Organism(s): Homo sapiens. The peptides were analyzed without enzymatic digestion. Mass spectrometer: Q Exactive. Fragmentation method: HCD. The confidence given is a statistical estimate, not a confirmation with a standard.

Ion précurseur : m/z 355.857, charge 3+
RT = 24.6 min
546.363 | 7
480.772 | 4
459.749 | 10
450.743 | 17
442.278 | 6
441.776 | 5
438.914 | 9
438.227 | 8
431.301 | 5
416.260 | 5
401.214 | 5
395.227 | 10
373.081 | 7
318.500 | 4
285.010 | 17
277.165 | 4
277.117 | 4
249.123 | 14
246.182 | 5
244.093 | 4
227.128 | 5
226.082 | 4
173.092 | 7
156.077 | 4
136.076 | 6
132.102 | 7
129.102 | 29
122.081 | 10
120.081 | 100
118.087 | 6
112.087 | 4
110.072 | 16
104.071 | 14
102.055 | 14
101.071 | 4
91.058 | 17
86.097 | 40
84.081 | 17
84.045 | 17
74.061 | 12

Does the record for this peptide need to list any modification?
None to report.

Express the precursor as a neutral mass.
1064.549 Da, calculated as (m/z − 1.00728) × 3.

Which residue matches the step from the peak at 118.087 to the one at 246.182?
The difference is 128.095, which corresponds to lysine (K), residue mass 128.095.

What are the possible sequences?
FENETAKKV
Conf.: high

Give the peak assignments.
118.087	y_1
246.182	y_2
546.363	y_5
395.227	y_7++
459.749	y_8++
277.117	b_2
450.743	y_8-H2O++
249.123	a_2
74.061	imm(T)
84.045	imm(E-H2O)
84.081	imm(K-NH3)
102.055	imm(E)
120.081	imm(F)

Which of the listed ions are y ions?
y1, y2, y5, y7 and y8.

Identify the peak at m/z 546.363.
The annotation at m/z 546.363 is y_5, which stands for the last 5 residues (TAKKV), charge 1+.

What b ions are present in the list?
b2.